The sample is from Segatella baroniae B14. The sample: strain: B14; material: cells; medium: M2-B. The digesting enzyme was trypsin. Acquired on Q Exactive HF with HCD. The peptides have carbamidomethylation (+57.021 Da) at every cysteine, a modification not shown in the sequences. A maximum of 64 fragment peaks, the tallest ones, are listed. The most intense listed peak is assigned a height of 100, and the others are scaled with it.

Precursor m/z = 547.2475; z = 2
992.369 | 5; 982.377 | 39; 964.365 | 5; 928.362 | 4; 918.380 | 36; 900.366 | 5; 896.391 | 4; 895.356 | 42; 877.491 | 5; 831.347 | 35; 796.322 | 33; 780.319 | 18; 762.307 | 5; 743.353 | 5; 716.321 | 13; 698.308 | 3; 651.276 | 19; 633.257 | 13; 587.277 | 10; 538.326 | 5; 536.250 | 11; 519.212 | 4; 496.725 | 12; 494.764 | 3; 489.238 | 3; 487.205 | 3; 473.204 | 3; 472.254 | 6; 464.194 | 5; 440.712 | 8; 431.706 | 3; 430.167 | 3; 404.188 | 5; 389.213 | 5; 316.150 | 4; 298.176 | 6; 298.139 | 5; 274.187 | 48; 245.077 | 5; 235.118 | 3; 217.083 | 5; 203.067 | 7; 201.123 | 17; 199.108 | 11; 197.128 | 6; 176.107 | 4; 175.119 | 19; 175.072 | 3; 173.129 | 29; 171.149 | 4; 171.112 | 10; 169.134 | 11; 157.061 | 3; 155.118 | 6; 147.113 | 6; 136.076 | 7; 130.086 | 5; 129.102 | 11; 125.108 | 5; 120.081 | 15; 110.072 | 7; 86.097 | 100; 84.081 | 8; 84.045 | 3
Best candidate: TPVYNDNDR [confident]
Mods: none | Formula: C45H68N14O18 | Theoretical neutral mass: 1092.4836 Da | Precursor mass error: -2.9 ppm | Cleavages seen: 7 of 8 | Protein match: TonB-dependent receptor, plug (PBR_0517, D8DT23) | Location: 516-524 | Taxon: Segatella baroniae | Neutral mass: 1092.480 Da | Residues whose order the peaks leave open: N7-D8
Peak annotations:
imm. Y 136.08
a2 171.11
y1 175.12
b2 199.11
b3 298.18
y3 404.19
y8^2 496.73
y4 519.21
y5 633.26
y6 796.32
Probable second peptide in the scan: LSDEDM(+15.99)DVR (2+), giving b2 201.12, y2 274.19, b3 316.15, y3 389.21, y4 536.25, y5 651.28, y6 780.32, y8 982.38